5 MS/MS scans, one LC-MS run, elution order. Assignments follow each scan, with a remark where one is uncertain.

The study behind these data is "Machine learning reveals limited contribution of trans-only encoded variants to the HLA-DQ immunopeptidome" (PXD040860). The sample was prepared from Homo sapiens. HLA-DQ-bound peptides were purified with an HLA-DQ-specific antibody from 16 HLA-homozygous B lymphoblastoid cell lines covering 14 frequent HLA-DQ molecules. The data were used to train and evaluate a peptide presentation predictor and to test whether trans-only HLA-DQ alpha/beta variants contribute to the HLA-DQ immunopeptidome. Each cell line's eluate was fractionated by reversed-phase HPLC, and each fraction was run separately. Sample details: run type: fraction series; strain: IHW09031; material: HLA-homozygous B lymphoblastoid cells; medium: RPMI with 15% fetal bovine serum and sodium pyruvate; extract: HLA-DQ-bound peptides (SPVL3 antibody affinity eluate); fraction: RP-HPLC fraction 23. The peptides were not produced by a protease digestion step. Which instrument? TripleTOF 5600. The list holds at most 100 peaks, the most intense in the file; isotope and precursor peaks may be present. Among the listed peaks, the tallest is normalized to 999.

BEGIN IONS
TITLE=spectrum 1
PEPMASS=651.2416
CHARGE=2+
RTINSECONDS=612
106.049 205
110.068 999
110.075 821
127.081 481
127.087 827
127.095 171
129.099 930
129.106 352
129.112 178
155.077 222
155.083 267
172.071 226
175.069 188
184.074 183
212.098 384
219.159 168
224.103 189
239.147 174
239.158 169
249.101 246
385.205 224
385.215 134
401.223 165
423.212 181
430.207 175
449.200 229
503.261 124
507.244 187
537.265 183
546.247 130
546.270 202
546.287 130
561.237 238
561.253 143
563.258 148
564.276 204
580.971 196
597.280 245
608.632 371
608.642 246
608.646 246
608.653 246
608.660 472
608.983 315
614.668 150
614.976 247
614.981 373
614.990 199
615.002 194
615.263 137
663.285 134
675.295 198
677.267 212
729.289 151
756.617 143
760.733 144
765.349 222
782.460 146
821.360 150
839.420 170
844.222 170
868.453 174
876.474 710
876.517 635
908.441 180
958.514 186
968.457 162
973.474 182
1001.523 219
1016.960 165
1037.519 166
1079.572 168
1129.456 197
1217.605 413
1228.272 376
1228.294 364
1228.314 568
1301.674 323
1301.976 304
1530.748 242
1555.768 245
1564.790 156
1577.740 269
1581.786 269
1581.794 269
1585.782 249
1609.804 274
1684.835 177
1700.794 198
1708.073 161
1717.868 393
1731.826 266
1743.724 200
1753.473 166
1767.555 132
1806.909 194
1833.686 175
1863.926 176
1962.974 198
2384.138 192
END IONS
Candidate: unidentified
Neutral mass: 1300.469 Da

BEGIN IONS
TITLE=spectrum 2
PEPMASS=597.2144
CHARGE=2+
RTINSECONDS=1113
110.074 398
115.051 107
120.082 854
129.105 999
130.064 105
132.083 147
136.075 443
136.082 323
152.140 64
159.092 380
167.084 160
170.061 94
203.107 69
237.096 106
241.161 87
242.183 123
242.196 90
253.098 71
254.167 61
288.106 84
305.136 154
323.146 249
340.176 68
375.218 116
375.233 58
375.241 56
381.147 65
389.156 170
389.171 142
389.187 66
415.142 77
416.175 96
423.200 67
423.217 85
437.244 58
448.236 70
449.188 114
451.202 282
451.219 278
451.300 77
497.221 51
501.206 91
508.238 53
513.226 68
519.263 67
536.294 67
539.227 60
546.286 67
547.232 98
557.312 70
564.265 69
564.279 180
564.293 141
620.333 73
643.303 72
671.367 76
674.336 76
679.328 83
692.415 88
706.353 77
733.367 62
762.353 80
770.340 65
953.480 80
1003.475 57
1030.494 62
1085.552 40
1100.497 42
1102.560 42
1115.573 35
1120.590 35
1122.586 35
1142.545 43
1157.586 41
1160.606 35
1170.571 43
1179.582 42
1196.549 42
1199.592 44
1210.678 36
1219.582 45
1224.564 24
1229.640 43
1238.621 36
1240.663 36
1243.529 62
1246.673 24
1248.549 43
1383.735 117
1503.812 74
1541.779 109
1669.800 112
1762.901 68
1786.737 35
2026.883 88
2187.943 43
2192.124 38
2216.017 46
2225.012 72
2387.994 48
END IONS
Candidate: unidentified
Neutral mass: 1192.414 Da

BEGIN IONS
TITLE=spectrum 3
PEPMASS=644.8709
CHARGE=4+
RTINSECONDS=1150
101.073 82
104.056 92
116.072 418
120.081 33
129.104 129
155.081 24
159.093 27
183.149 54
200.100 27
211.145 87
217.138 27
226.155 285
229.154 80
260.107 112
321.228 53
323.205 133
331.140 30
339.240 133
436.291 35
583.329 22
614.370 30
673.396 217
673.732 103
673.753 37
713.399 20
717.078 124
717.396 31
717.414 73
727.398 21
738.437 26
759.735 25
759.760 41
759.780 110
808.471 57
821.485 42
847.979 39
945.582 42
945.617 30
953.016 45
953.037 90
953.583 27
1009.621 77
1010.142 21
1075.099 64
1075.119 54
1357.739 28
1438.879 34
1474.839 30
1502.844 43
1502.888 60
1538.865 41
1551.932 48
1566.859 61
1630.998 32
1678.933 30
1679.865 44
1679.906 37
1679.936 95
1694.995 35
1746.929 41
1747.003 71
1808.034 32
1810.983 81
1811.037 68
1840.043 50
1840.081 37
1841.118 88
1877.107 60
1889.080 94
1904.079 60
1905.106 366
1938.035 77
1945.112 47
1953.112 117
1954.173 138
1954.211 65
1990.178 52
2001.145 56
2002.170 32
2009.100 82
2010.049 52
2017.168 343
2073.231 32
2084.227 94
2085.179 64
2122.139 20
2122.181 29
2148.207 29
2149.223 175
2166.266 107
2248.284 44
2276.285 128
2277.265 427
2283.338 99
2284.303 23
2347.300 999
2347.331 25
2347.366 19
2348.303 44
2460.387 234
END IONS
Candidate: unknown
Neutral mass: 2575.454 Da

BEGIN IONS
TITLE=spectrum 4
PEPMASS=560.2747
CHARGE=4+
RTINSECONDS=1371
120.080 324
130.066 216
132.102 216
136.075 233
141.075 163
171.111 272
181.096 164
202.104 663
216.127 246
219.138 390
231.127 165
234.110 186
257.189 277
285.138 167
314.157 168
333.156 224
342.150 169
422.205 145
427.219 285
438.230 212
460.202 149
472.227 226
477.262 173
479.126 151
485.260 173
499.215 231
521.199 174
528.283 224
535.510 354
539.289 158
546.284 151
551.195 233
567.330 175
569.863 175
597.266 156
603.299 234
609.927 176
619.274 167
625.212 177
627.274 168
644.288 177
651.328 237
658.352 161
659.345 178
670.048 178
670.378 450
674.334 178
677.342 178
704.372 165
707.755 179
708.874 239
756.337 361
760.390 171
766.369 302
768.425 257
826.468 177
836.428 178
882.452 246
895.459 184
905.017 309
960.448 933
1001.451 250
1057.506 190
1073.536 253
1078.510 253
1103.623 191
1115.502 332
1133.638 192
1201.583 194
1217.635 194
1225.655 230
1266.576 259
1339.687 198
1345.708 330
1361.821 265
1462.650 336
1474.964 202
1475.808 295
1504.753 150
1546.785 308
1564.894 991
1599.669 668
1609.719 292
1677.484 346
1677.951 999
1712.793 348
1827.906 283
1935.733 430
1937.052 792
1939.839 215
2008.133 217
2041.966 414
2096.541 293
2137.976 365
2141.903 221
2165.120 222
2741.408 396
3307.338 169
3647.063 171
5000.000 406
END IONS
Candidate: VPTIDIHM[Oxidation]NQIGFEREWH
ID confidence: 0.85
Chemical formula: C100H148N28O29S; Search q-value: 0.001; Organism: Homo sapiens; Neutral mass: 2237.070 Da
Fragment assignments: 960.45 [y7], 2041.97 [y16], 756.34 [y5], 535.51 [y17^4+], 1712.79 [y13], 1462.65 [y11], 120.08 [F immonium], 1073.54 [y8], 1201.58 [y9], 659.35 [b12-18^2+], 342.15 [y2], 314.16 [y4^2+]

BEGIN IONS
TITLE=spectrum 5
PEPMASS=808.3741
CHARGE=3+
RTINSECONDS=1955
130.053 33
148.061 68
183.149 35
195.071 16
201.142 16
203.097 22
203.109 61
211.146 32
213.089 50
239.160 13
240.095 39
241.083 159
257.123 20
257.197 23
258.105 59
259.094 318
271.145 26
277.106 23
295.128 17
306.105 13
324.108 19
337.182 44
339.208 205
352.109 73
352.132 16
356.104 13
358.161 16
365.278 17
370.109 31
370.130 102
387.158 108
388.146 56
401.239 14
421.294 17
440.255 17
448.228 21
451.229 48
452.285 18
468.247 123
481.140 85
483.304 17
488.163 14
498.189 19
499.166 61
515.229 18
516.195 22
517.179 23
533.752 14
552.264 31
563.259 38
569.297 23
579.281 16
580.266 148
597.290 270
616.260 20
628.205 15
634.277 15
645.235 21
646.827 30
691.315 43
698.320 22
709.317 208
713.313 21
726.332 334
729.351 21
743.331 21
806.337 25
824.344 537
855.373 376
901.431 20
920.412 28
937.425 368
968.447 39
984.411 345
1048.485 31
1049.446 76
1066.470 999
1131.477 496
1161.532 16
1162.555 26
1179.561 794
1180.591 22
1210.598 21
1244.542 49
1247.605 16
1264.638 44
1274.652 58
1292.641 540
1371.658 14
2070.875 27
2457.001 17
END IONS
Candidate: [Gln->pyro-Glu]-QPKNEEDIEIIPIQEEEEEE
ID confidence: 0.99
Chemical formula: C103H159N23O44; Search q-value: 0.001; Organism: Homo sapiens; Neutral mass: 2422.100 Da
Fragment assignments: 1066.47 [b9], 1179.56 [b10], 1292.64 [b11], 824.34 [b7], 1131.48 [y9], 937.43 [b8], 726.33 [int(PIQEEE)], 259.09 [y2-18], 597.29 [int(PIQEE)], 709.32 [b6], 580.27 [b5], 468.25 [int(PIQE)], 1049.45 [b9-17], 148.06 [y1], 1274.65 [b11-18], 1244.54 [y10], 451.23 [b4], 1264.64 [a11], 337.18 [b3], 691.32 [b6-18], 183.15 [int(IP-28)], 211.15 [int(IP)], 646.83 [b11^2+], 920.41 [b8-17], 806.34 [b7-18], 517.18 [y4-18], 277.11 [y2], 516.20 [int(QEEE)], 713.31 [int(PKNEED)], 452.29 [int(IPIQ)], 358.16 [int(EDI)], 1161.53 [b10-18], 488.16 [int(NEED)], 1371.66 [b12-18]